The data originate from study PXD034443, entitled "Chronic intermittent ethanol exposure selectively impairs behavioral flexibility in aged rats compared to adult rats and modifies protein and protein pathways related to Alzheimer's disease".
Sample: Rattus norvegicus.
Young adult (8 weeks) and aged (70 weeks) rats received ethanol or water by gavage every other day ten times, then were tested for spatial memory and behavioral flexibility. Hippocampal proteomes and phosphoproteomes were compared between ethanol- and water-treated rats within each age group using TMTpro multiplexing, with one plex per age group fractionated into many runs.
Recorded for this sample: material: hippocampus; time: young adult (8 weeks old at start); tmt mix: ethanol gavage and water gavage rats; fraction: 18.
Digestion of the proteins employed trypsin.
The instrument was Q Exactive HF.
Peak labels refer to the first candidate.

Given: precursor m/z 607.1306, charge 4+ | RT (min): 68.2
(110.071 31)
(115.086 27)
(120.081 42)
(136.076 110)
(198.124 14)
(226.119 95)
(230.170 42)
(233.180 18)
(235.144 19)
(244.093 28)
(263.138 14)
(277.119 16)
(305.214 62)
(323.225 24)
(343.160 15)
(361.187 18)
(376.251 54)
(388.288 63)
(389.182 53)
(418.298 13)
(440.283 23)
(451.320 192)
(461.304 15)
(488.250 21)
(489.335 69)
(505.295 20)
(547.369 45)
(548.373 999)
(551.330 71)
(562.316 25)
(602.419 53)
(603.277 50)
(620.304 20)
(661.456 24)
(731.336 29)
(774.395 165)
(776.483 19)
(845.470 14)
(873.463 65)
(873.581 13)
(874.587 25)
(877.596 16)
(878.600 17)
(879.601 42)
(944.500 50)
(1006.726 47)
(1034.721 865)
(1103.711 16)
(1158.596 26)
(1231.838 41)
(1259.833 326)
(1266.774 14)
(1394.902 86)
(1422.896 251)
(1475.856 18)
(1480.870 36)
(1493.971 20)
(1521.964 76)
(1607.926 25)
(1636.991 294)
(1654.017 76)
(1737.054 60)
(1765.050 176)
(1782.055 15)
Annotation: 451.320 = y1+, 548.373 = y2+, 661.456 = y3+, 376.251 = b1+, 489.335 = b2+, 602.419 = b3+, 1034.721 = b4+, 1259.833 = b6+, 1422.896 = b7+, 1521.964 = b8+, 1636.991 = b9+, 1765.050 = b10+, 1006.726 = a4+, 1231.838 = a6+, 1394.902 = a7+, 1493.971 = a8+, 1737.054 = a10+, 198.124 = internal PQ-CO, 226.119 = internal PQ, 235.144 = internal YV-CO, 244.093 = internal DQ, 263.138 = internal YV, 343.160 = internal VDQ, 389.182 = internal PQY, 488.250 = internal PQYV, 603.277 = internal PQYVD, 731.336 = internal PQYVDQ, 136.076 = immonium Y, 305.214 = tag ion
Sequences that fit:
1) (tmtpro)-AIIK(tmtpro)PQYVDQIPK(tmtpro)	secure
PTMs: a TMTpro tag on the N-terminus, a TMTpro tag on K4 and a TMTpro tag on K13; Chemical formula: C95[13C]21H192N20[15N]6O28; Calculated monoisotopic mass: 2424.4926 Da; Precursor mass error: +0.3 ppm; Share of listed intensity explained: 78%; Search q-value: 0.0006; Source protein: ATP-binding cassette sub-family E member 1 (Abce1, A6IYH8); Protein positions: 166-178; Precursor neutral mass: 2424.493 Da; Stretches of unproven order: P5-Q6
Likely also present: (tmtpro)-AEGPDVAVDLPK(tmtpro) (3+), giving 505.295 = b2+, 562.316 = b3+, 774.395 = b5+, 776.483 = y4+, 873.463 = b6+, 944.500 = b7+, 1158.596 = b9+